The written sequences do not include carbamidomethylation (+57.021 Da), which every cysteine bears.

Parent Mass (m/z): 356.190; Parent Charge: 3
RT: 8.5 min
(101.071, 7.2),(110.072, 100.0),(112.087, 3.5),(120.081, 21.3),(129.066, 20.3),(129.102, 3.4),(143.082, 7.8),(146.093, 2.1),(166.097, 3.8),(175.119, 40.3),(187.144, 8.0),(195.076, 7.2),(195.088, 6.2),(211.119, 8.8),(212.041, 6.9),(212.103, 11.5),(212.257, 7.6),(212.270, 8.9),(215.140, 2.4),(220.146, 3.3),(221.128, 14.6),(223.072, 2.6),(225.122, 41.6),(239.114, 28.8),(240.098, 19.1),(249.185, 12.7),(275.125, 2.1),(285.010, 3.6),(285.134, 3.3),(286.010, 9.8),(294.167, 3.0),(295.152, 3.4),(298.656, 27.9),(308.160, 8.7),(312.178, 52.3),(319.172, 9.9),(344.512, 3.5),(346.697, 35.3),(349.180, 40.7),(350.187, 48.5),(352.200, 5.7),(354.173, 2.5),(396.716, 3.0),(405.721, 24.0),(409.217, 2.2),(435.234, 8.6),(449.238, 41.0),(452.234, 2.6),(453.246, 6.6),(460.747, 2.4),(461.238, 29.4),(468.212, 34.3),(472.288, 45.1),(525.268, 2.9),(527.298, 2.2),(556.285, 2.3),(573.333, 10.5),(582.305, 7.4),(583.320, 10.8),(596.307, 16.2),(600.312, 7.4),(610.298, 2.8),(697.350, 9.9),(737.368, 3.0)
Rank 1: QQLTFHHR
How sure: 99%
Modifications: none; Formula: C47H71N17O12; Calculated monoisotopic mass: 1065.5468 Da; Bonds covered: 6 of 7; From protein: Zinc finger protein 82 homolog (ZFP82, Q8N141)
Identified fragments: 175.119 y1, 312.178 y2, 449.238 y3, 225.122 y3++, 596.307 y4, 298.656 y4++, 697.350 y5, 349.180 y5++, 405.721 y6++, 294.167 y2-H2O, 295.152 y2-NH3, 396.716 y6-H2O++, 460.747 y7-H2O++, 461.238 y7-NH3++, 239.114 b2-H2O, 240.098 b2-NH3, 352.200 b3-H2O, 453.246 b4-H2O, 600.312 b5-H2O, 737.368 b6-H2O, 101.071 a1, 350.187 p-H2O+++, 187.144 internal-LT-CO, 215.140 internal-LT, 275.125 internal-HH, 285.134 internal-FH, 110.072 imm. H, 112.087 imm. R-NH3, 120.081 imm. F

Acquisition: This sample is of Homo sapiens origin. Sample details: strain: U2OS; material: cells; method: Q Exactive HF; fraction: F5. The protein sample was treated with trypsin for digestion. Fragmentation | HCD.